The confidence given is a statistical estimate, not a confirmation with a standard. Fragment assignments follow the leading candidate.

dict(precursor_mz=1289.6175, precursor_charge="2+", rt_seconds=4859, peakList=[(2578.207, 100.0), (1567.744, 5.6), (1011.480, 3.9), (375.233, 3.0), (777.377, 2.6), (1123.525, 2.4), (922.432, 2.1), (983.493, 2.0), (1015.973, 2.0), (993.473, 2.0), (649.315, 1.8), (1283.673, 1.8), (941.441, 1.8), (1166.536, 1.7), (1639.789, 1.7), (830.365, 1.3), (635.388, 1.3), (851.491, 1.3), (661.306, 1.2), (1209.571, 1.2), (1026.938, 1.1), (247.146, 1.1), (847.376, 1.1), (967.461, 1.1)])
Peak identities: 247.146 is b_2, 375.233 is y_3, 635.388 is y_5, 649.315 is b_6, 777.377 is b_7, 922.432 is b_8-H2O, 993.473 is b_9-H2O, 1011.480 is b_9, 1166.536 is y_21^2, 1209.571 is b_11, 1567.744 is y_14, 2578.207 is precursor
Top hit: FVSISDQYAPTDMGTDSQIFISR
Assignment confidence: 90%
PTMs: none
Precursor error: +5.7 ppm
Intensity explained: 87%
Bonds covered: 7 of 22
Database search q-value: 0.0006
Source protein: Rab GDP dissociation inhibitor (gdi2, A0A8D0A0M6)
Protein positions: 371-393
Measured neutral mass: 2577.220 Da

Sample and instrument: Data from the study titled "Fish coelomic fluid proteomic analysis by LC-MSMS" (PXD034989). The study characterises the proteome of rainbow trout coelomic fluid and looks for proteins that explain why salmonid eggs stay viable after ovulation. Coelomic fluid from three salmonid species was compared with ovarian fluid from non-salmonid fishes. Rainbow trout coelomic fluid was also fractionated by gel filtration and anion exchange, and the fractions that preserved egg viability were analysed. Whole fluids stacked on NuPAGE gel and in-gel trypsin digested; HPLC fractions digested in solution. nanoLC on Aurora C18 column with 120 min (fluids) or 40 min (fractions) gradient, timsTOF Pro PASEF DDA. The peptides result from digestion with trypsin. Instrument for these spectra: timsTOF Pro.